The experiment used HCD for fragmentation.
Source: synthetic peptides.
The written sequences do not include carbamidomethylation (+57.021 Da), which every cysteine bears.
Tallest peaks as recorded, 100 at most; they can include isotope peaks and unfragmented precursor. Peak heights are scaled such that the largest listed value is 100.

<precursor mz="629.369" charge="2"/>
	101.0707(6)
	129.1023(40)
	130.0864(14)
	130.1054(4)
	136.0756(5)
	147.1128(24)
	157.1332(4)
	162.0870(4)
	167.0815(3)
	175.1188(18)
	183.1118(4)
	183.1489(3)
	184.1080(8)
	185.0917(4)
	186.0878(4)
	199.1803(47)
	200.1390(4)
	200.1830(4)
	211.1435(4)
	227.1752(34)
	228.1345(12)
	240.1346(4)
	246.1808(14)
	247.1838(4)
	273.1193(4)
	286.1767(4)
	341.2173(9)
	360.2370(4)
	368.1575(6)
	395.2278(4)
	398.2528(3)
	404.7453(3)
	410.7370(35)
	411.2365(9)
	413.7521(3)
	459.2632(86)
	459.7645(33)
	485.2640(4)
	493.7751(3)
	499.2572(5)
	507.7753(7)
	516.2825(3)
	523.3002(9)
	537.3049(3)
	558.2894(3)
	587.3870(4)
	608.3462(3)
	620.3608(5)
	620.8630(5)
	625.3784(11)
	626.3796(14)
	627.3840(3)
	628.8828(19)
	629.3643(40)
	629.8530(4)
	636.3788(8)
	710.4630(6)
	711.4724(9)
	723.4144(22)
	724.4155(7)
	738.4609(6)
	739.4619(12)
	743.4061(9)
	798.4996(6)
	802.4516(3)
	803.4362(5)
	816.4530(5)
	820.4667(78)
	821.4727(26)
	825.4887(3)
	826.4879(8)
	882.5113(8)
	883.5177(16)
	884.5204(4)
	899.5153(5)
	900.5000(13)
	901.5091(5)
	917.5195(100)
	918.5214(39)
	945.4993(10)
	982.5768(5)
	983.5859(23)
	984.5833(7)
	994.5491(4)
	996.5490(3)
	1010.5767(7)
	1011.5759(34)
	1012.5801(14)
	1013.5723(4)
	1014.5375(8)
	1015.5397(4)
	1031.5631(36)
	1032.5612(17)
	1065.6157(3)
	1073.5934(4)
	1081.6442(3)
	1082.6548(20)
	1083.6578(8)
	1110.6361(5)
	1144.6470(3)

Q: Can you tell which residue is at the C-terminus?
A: Arginine (R).

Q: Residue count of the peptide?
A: 11 residues in total.

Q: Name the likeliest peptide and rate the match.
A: ILNPPSLYGKR
ID confidence: high

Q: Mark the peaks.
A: y8 at 917.5195, y8^2 at 459.2632, y7 at 820.4667, a2 at 199.1803, precursor^2 at 629.3643, y8 13C at 918.5214, y9 at 1031.5631, y7^2 at 410.7370, b2 at 227.1752, y8^2 13C at 459.7645, y7 13C at 821.4727, y6 at 723.4144, y1 at 175.1188, y9 13C at 1032.5612, y8-NH3 at 900.5000, int(LN) at 228.1345, y4 at 523.3002, b3 at 341.2173, y7^2 13C at 411.2365, y9-NH3 at 1014.5375, y5 at 636.3788, y9-NH3^2 at 507.7753, y6 13C at 724.4155, precursor-H2O^2 at 620.3608, y8-NH3 13C at 901.5091, imm Y at 136.0756, precursor-H2O^2 13C at 620.8630, y7-NH3 at 803.4362, y8-H2O at 899.5153, int(PPSL) at 395.2278, y3 at 360.2370, int(LN-CO) at 200.1390, a2 13C at 200.1830, int(PS) at 185.0917, y9-NH3 13C at 1015.5397, int(PPSLY) at 558.2894, y10 at 1144.6470, b10-H2O at 1065.6157, y7-H2O at 802.4516, int(PS-H2O) at 167.0815, y9^2 at 516.2825

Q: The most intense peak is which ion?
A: That peak, m/z 917.5195, is y8: the last 8 residues (PPSLYGKR), charge 1+.

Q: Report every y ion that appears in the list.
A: y1, y3, y4, y5, y6, y7, y8, y9 and y10.

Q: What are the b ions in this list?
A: b2 and b3.

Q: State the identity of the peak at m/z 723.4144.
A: The identity of the m/z 723.4144 peak is y6: the last 6 residues (SLYGKR), charge 1+.